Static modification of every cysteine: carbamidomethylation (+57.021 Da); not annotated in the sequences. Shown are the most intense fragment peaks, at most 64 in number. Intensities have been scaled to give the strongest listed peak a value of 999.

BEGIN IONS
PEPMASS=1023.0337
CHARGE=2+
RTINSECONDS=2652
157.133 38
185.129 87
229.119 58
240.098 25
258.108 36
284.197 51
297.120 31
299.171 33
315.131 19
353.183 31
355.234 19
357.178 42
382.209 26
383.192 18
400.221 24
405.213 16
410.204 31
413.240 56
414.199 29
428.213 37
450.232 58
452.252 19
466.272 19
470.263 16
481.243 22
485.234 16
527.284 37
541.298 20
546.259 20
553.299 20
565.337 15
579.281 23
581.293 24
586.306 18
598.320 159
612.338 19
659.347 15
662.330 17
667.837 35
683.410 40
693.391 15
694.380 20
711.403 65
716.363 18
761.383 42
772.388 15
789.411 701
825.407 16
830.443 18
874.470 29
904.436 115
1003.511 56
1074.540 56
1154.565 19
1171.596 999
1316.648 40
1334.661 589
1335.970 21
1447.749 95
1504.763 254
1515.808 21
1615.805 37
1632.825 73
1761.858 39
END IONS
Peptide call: AIVEQGIYPAVDPLESTSR 99%
Molecular formula: C90H145N23O31 | Share of listed intensity explained: 89% | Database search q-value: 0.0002 | From protein: ATP synthase subunit beta (atpD, B0MFM5) | Protein positions: 330-348 | Taxon: Anaerostipes caccae | Measured neutral mass: 2044.053 Da | Order taken from the database: A1-I2, P13-L14, S16-R19
Peak identities: 157.133 -> a2 | 185.129 -> b2 | 229.119 -> int(VE) | 240.098 -> int(EQ-H2O) | 258.108 -> int(EQ) | 284.197 -> b3 | 297.120 -> int(EQG-H2O) | 299.171 -> int(QGI) | 315.131 -> int(EQG) | 357.178 -> int(VEQ) | 383.192 -> int(PAVD) | 413.240 -> b4 | 414.199 -> int(VEQG) | 428.213 -> int(EQGI) | 450.232 -> y4 | 470.263 -> int(IVEQ) | 541.298 -> b5 | 579.281 -> y5 | 581.293 -> b6-NH3 | 586.306 -> y11++ | 598.320 -> b6 | 667.837 -> y12++ | 683.410 -> a7 | 693.391 -> b7-H2O | 694.380 -> b7-NH3 | 711.403 -> b7 | 772.388 -> y7-NH3 | 789.411 -> y7 | 874.470 -> b8 | 904.436 -> y8 | 1003.511 -> y9 | 1074.540 -> y10 | 1154.565 -> y11-NH3 | 1171.596 -> y11 | 1316.648 -> y12-H2O | 1334.661 -> y12 | 1447.749 -> y13 | 1504.763 -> y14 | 1615.805 -> y15-NH3 | 1632.825 -> y15 | 1761.858 -> y16

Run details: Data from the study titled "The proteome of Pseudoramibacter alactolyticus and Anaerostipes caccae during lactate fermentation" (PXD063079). The study covers Anaerostipes caccae and Pseudoramibacter alactolyticus. The sample: material: cells; time: mid-exponential phase. Enzyme: trypsin. The instrument was Q Exactive, and the fragmentation method was HCD.